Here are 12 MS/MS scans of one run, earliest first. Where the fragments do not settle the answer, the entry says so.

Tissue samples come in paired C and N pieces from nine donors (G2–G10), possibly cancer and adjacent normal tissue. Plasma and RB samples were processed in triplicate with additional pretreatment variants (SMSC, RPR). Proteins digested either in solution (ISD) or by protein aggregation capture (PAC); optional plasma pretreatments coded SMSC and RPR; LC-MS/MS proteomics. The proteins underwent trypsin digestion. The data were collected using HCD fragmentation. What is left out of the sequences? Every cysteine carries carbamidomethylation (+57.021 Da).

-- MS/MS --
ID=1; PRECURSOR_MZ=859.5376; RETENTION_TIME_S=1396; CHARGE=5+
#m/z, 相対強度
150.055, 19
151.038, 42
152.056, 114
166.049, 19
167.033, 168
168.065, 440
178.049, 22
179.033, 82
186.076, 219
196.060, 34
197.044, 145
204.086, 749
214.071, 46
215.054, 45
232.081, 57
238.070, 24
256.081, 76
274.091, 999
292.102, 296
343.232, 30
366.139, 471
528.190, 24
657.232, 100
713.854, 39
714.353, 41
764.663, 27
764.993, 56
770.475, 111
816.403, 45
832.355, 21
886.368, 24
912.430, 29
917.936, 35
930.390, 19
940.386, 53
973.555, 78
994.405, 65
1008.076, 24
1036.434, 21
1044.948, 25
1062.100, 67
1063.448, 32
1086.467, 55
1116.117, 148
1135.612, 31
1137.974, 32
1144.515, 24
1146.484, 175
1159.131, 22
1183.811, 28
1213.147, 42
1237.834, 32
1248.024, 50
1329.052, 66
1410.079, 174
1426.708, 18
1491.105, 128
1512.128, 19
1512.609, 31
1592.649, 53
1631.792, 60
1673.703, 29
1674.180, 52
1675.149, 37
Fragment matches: none
Candidates, best first: unidentified

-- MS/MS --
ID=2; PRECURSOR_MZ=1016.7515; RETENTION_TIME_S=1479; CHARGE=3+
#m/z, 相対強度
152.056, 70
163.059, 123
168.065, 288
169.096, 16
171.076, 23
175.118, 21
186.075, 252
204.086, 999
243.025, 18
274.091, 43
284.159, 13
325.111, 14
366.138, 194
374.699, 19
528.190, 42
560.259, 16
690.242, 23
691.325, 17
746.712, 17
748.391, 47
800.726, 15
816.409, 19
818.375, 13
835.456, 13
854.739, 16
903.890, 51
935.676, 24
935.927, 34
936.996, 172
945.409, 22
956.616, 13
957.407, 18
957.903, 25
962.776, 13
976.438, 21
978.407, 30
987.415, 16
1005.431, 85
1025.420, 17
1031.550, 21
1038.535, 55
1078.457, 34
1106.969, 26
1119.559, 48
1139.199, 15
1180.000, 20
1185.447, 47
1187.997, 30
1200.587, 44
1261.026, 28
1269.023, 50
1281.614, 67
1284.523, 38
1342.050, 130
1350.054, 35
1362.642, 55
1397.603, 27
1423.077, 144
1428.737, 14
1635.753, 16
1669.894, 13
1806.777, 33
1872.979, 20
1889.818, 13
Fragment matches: 175.118 y1 +R; 560.259 y5; 1025.420 y9; 1185.447 y10 +C; 1284.523 y11 +V; 1397.603 y12 +L; 168.065 HexNAc-2H2O; 186.075 HexNAc-H2O; 204.086 HexNAc; 366.138 HexHexNAc; 528.190 Hex2HexNAc; 903.890 Y0(2+); 1005.431 Y1(2+); 1078.457 Y1+Fuc(2+); 1106.969 Y2(2+); 1180.000 Y2+Fuc(2+); 1187.997 Y3(2+); 1269.023 Y4(2+); 1350.054 Y5(2+); 1806.777 Y0
Candidates, best first:
  N[Glycan:HexNAc3Hex3Fuc1]ASHLVCSACFGPCAR, 0.90
Modified residues: an N-glycan of composition HexNAc3Hex3Fuc1 on N1; Bonds covered: 6 of 15

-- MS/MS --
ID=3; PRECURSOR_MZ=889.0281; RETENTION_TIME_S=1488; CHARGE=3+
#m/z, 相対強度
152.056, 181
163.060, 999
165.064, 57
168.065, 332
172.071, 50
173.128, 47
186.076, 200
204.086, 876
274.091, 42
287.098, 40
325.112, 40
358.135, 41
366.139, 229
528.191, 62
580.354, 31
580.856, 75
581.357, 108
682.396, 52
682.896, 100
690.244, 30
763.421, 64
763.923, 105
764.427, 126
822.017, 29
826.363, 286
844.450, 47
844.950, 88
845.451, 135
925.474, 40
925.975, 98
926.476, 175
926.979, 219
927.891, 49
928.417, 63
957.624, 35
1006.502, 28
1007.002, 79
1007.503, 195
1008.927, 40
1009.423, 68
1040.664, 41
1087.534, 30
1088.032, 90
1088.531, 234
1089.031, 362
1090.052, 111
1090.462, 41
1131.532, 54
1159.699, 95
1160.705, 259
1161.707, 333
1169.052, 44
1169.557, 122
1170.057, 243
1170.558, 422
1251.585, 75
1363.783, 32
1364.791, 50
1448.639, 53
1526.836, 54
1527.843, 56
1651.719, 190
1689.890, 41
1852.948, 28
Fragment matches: 172.071 b2 +NG; 287.098 b3 +D; 358.135 b4 +A; 168.065 HexNAc-2H2O; 186.076 HexNAc-H2O; 204.086 HexNAc; 366.139 HexHexNAc; 528.191 Hex2HexNAc; 826.363 Y1(2+); 927.891 Y2(2+); 1008.927 Y3(2+); 1448.639 Y0; 1651.719 Y1; 1009.423 Y3(2+) 13C
Candidates, best first:
  NGDAYGFYNNSVK with an N-glycan of about 1216 Da, composition not settled, 0.90

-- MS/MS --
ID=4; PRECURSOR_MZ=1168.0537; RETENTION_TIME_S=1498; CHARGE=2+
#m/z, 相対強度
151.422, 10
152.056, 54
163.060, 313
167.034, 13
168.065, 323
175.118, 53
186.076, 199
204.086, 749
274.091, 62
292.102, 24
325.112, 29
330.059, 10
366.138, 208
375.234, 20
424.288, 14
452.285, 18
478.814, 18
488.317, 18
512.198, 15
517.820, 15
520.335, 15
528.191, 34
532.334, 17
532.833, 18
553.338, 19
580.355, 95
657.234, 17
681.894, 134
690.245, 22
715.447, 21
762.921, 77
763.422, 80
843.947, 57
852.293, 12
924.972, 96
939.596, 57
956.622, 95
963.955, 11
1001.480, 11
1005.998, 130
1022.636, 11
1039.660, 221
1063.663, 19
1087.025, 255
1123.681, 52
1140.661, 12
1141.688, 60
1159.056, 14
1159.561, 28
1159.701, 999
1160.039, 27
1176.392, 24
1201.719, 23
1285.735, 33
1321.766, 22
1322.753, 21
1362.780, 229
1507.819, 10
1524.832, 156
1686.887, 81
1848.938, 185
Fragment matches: 175.118 y1 +R; 375.234 y3 +TV; 488.317 y4 +L; 715.447 y6 +LN; 452.285 b4-NH3; 168.065 HexNAc-2H2O; 186.076 HexNAc-H2O; 204.086 HexNAc; 366.138 HexHexNAc; 478.814 Y0(2+); 528.191 Hex2HexNAc; 580.355 Y1(2+); 681.894 Y2(2+); 762.921 Y3(2+); 843.947 Y4(2+); 924.972 Y5(2+); 956.622 Y0; 1159.701 Y1; 1362.780 Y2; 1524.832 Y3; 1686.887 Y4; 1848.938 Y5; 763.422 Y3(2+) 13C
Candidates, best first:
  KLLN[Glycan:HexNAc2Hex6]LTVR, 0.90
Modified residues: an N-glycan of composition HexNAc2Hex6 on N4; Bonds covered: 4 of 7

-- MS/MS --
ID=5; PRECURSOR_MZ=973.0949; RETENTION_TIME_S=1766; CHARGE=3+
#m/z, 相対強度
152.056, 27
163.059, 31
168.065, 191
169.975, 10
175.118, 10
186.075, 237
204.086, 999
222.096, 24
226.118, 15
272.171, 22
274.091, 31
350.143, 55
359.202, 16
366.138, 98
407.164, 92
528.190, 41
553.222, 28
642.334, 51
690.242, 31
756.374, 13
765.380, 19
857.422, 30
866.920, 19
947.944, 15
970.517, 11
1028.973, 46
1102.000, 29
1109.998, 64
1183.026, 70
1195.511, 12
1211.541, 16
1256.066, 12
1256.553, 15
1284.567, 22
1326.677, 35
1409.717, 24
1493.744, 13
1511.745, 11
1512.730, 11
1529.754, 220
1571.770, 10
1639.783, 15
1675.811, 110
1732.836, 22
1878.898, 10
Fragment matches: 175.118 y1 +R; 272.171 y2 +P; 359.202 y3 +S; 642.334 y5 +PW; 756.374 y6 +N; 857.422 y7 +T; 765.380 b7-NH3; 168.065 HexNAc-2H2O; 186.075 HexNAc-H2O; 204.086 HexNAc; 366.138 HexHexNAc; 528.190 Hex2HexNAc; 866.920 Y2(2+); 947.944 Y3(2+); 1028.973 Y4(2+); 1109.998 Y5(2+); 1326.677 Y0; 1529.754 Y1; 1675.811 Y1+Fuc; 1732.836 Y2; 1878.898 Y2+Fuc
Candidates, best first:
  LENITNPWSPR carrying about 1591 Da of N-glycan of unsettled composition, 0.90

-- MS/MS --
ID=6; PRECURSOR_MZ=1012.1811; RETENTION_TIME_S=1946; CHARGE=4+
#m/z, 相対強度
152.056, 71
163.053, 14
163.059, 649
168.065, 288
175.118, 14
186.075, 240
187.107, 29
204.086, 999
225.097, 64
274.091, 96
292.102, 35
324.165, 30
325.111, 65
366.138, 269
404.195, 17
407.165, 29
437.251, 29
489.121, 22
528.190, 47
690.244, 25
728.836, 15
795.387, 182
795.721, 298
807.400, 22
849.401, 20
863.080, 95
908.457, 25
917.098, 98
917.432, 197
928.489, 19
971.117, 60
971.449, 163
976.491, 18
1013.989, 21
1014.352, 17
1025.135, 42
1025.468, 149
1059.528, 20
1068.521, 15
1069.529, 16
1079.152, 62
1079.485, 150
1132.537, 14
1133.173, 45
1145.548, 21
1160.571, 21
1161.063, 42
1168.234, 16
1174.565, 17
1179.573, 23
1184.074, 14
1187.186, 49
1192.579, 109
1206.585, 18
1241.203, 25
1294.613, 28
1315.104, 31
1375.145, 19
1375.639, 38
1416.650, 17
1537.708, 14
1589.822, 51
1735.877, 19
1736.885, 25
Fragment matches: 976.491 y8; 225.097 b2 +HS; 324.165 b3 +V; 437.251 b4 +L; 1068.521 b9; 1013.989 y17-NH3(2+); 168.065 HexNAc-2H2O; 186.075 HexNAc-H2O; 204.086 HexNAc; 366.138 HexHexNAc; 528.190 Hex2HexNAc; 795.387 Y1(3+); 863.080 Y2(3+); 917.098 Y3(3+); 971.117 Y4(3+); 1025.135 Y5(3+); 1192.579 Y1(2+); 1375.145 Y3(2+); 187.107 internal-SV; 795.721 Y1(3+) 13C; 917.432 Y3(3+) 13C; 971.449 Y4(3+) 13C; 1025.468 Y5(3+) 13C; 1069.529 b9 13C; 1375.639 Y3(2+) 13C
Candidates, best first:
  HSVLWNAM[Oxidation]IHPLCNMTLK plus an N-glycan near 1865 Da; its composition is open, 0.90

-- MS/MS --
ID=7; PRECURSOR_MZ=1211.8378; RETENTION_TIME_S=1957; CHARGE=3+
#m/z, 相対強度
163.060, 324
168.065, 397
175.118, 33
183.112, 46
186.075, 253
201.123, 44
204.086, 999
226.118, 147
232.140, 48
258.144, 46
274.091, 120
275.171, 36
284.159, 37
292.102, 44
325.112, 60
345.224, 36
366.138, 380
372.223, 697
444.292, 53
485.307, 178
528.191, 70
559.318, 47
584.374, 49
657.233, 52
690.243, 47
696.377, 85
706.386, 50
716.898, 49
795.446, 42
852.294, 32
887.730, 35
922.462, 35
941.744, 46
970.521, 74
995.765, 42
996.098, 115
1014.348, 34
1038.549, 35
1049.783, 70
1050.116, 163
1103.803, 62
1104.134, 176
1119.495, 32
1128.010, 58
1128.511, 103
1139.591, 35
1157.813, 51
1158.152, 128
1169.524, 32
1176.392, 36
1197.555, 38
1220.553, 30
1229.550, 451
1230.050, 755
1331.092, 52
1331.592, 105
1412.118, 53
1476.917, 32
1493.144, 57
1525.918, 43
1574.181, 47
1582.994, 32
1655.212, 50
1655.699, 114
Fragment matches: 175.118 y1 +R; 232.140 y2 +G; 345.224 y3 +L; 444.292 y4 +V; 559.318 y5 +D; 696.377 y6 +H; 795.446 y7 +V; 1038.549 y9 +GW; 1139.591 y10 +T; 201.123 b2 +VT; 183.112 b2-H2O; 284.159 b3-H2O; 168.065 HexNAc-2H2O; 186.075 HexNAc-H2O; 204.086 HexNAc; 366.138 HexHexNAc; 528.191 Hex2HexNAc; 887.730 Y2(3+); 941.744 Y3(3+); 995.765 Y4(3+); 1049.783 Y5(3+); 1128.010 Y0(2+); 1229.550 Y1(2+); 1331.092 Y2(2+); 1412.118 Y3(2+); 1493.144 Y4(2+); 1574.181 Y5(2+); 996.098 Y4(3+) 13C; 1050.116 Y5(3+) 13C; 1128.511 Y0(2+) 13C; 1230.050 Y1(2+) 13C; 1331.592 Y2(2+) 13C
Candidates, best first:
  VTTYCNETM[Oxidation]TGWVHDVLGR, glycosylated (about 1378 Da of glycan, composition uncertain), 0.90

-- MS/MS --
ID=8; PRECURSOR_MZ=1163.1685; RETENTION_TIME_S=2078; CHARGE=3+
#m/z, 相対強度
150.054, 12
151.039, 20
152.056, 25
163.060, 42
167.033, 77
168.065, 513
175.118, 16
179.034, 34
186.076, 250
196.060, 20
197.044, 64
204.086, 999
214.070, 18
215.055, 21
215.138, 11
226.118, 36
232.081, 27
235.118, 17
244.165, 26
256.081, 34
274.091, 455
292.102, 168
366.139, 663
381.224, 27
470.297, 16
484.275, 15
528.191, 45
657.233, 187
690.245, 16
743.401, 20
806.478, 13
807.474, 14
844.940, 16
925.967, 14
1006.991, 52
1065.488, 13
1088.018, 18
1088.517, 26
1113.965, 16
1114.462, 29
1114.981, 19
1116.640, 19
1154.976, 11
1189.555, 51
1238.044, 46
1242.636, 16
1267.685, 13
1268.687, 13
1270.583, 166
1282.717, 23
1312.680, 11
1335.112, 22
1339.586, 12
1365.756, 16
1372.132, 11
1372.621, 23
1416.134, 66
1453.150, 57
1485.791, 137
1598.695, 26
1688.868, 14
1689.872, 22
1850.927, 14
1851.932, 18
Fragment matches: 244.165 y2 +PK; 381.224 y3 +H; 168.065 HexNAc-2H2O; 186.076 HexNAc-H2O; 204.086 HexNAc; 274.091 NeuAc-H2O; 292.102 NeuAc; 366.139 HexHexNAc; 528.191 Hex2HexNAc; 657.233 HexHexNAcNeuAc; 743.401 Y1(2+); 844.940 Y2(2+); 925.967 Y3(2+); 1006.991 Y4(2+); 1088.018 Y5(2+); 1282.717 Y0; 1485.791 Y1; 1688.868 Y2; 1850.927 Y3; 215.138 internal-IT; 235.118 internal-HP; 1088.517 Y5(2+) 13C; 1689.872 Y2 13C; 1851.932 Y3 13C
Candidates, best first:
  AEFN[Glycan:HexNAc4Hex5NeuAc2]ITLIHPK, 0.90
Modified residues: an N-glycan of composition HexNAc4Hex5NeuAc2 on N4; Bonds covered: 2 of 10

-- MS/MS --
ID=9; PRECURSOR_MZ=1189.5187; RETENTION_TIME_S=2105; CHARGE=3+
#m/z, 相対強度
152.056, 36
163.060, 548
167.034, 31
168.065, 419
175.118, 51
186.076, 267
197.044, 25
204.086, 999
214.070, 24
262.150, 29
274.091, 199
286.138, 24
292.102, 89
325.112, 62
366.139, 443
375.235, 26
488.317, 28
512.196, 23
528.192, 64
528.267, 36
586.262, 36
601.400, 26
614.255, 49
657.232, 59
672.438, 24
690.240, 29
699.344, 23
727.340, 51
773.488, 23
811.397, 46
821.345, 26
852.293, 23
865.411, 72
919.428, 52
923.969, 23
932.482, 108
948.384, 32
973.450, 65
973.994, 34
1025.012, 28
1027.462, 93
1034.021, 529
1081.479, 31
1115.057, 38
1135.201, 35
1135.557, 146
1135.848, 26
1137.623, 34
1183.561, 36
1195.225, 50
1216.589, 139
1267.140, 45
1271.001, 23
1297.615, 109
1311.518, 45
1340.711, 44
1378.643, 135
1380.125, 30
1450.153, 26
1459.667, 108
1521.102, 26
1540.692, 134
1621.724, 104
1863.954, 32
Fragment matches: 175.118 y1 +R; 262.150 y2 +S; 375.235 y3 +L; 488.317 y4 +L; 601.400 y5 +L; 672.438 y6 +A; 773.488 y7 +T; 1137.623 y10 +SNY; 614.255 b5; 727.340 b6 +I; 586.262 a5; 699.344 a6; 168.065 HexNAc-2H2O; 186.076 HexNAc-H2O; 204.086 HexNAc; 366.139 HexHexNAc; 528.192 Hex2HexNAc; 811.397 Y3(3+); 865.411 Y4(3+); 919.428 Y5(3+); 932.482 Y0(2+); 1034.021 Y1(2+); 1135.557 Y2(2+); 1216.589 Y3(2+); 1297.615 Y4(2+); 1378.643 Y5(2+); 1863.954 Y0
Candidates, best first:
  FEAEHISNYTALLLSR plus an N-glycan near 1703 Da; its composition is open, 0.90

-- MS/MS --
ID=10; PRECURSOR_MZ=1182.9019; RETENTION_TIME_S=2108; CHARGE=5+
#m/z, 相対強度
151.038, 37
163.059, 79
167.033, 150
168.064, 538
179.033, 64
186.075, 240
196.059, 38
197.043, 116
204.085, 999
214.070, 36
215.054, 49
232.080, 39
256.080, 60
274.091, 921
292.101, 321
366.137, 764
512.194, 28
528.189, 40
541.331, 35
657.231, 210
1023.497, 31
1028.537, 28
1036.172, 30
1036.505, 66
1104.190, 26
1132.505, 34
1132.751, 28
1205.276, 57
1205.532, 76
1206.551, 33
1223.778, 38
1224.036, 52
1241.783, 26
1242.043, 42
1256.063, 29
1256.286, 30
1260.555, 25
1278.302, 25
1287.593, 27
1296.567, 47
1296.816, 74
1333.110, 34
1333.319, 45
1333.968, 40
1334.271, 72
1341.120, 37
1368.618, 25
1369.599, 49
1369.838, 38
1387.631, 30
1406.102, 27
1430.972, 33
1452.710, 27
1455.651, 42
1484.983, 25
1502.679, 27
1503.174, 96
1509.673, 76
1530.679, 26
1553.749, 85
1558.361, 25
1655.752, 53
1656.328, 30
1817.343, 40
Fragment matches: none
Candidates, best first: no reliable match

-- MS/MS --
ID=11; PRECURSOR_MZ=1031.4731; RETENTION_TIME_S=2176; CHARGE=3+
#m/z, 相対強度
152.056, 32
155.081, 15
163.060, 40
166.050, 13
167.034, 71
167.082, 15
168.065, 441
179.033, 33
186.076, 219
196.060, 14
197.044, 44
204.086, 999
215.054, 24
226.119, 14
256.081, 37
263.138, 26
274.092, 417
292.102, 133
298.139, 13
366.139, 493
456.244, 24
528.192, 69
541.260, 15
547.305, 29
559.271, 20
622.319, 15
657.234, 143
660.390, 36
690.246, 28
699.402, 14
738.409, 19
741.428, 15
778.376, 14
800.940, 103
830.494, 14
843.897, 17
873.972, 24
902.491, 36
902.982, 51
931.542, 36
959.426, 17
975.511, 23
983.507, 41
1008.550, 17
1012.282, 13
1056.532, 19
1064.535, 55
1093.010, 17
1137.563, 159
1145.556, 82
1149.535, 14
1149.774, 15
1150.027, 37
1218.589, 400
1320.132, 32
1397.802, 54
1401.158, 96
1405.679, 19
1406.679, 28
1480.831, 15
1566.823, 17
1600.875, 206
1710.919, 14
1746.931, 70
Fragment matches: 547.305 y5; 660.390 y6 +L; 830.494 y8 +AV; 931.542 y9 +T; 738.409 b8; 622.319 b7-NH3; 168.065 HexNAc-2H2O; 186.076 HexNAc-H2O; 204.086 HexNAc; 274.092 NeuAc-H2O; 292.102 NeuAc; 366.139 HexHexNAc; 528.192 Hex2HexNAc; 657.234 HexHexNAcNeuAc; 699.402 Y0(2+); 800.940 Y1(2+); 873.972 Y1+Fuc(2+); 975.511 Y2+Fuc(2+); 983.507 Y3(2+); 1064.535 Y4(2+); 1145.556 Y5(2+); 1397.802 Y0; 1600.875 Y1; 1746.931 Y1+Fuc; 155.081 internal-PG
Candidates, best first:
  VPGN[Glycan:HexNAc3Hex4Fuc1NeuAc1]VTAVLGETLK, 0.90
Modified residues: an N-glycan of composition HexNAc3Hex4Fuc1NeuAc1 on N4; Bonds covered: 4 of 13

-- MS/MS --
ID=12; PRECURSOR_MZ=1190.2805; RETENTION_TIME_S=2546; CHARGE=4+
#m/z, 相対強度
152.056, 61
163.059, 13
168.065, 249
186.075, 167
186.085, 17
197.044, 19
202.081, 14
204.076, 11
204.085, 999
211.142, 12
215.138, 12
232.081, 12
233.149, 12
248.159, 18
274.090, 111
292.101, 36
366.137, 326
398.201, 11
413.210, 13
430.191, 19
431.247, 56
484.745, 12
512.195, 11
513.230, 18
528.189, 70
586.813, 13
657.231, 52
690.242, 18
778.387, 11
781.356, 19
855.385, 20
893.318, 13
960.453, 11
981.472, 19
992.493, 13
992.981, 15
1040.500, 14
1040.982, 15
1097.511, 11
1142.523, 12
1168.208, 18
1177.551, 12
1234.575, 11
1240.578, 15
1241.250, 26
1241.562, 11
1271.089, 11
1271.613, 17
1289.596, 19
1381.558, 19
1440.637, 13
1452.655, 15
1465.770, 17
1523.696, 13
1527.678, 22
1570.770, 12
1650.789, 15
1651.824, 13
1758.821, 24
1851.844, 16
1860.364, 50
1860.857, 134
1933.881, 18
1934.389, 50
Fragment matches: 248.159 y2 +TK; 778.387 y7; 202.081 b2 +SN; 430.191 b4 +LD; 1142.523 b11; 1289.596 b12 +F; 1452.655 b13 +Y; 1523.696 b14 +A; 168.065 HexNAc-2H2O; 186.075 HexNAc-H2O; 204.085 HexNAc; 366.137 HexHexNAc; 512.195 HexHexNAcFuc; 528.189 Hex2HexNAc; 1240.578 Y1(3+); 1758.821 Y0(2+); 1860.364 Y1(2+); 398.201 internal-PSNV; 513.230 internal-PSNVD; 1860.857 Y1(2+) 13C
Candidates, best first:
  SNLDPSNVDSLFYAAQASQALSGCEISISNETK, glycosylated (about 1241 Da of glycan, composition uncertain), 0.90